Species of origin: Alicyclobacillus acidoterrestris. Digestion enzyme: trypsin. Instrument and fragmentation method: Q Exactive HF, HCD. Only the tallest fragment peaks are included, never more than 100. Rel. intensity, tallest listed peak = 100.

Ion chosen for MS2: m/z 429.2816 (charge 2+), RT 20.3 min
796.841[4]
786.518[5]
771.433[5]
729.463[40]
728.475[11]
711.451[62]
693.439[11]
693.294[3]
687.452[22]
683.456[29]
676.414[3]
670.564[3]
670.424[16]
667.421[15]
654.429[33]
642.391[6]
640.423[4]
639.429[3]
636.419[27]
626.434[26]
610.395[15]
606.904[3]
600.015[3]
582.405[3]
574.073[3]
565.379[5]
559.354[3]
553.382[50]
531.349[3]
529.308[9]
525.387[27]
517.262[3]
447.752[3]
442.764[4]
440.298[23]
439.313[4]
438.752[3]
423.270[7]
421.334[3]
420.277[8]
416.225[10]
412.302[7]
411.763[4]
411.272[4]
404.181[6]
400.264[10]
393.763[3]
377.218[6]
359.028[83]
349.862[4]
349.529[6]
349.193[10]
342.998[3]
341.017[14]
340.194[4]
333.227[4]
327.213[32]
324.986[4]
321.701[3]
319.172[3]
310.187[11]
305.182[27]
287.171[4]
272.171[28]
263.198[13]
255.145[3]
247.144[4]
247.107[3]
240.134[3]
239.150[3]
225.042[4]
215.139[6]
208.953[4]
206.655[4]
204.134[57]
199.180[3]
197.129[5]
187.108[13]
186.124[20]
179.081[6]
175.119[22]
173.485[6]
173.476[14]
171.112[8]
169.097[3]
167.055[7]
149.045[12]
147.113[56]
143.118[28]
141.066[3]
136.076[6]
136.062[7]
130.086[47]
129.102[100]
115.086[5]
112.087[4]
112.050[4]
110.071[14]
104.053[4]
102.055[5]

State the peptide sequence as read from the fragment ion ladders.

Precursor m/z 429.2816 at 2+ works out to 856.549 Da neutral mass.

We read the y series from the C-terminus, starting from water plus a proton (19.018):
y1 147.113: +128.095 = K
y2 204.134: +57.021 = G
y3 305.182: +101.048 = T
y5 531.349: +226.167 = a gap consistent with L/I + L/I
y6 687.452: +156.103 = R
y7 786.518: +99.066 = V
The last y ion falls 71.04 short of MH+, which corresponds to A

We read the b series from the N-terminus, starting from a proton (1.007):
b2 171.112: +170.105 = a gap that fits A + V, or G + L/I (order open)
b3 327.213: +156.101 = R
b4 440.298: +113.085 = L/I
b5 553.382: +113.084 = L/I
b6 654.429: +101.047 = T
b7 711.451: +57.022 = G
Subtract the last b ion from the whole peptide (MH+, less water): 128.09 = K

Result: AVRLLTGK, 856.549 Da (calculated). Caveat: nothing in these steps tells L from I.

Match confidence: secure
Peaks accounted for: 112.087 is imm R-NH3, 129.102 is y1-H2O, 130.086 is y1-NH3, 143.118 is a2, 147.113 is y1, 171.112 is b2, 186.124 is y2-H2O, 187.108 is y2-NH3, 197.129 is internal-LT-H2O, 204.134 is y2, 215.139 is internal-LT, 287.171 is y3-H2O, 305.182 is y3, 310.187 is b3-NH3, 327.213 is b3, 393.763 is y7++, 412.302 is a4, 420.277 is precursor-H2O++, 423.270 is b4-NH3, 440.298 is b4, 525.387 is a5, 531.349 is y5, 553.382 is b5, 626.434 is a6, 636.419 is b6-H2O, 654.429 is b6, 670.424 is y6-NH3, 683.456 is a7, 687.452 is y6, 693.439 is b7-H2O, 711.451 is b7, 786.518 is y7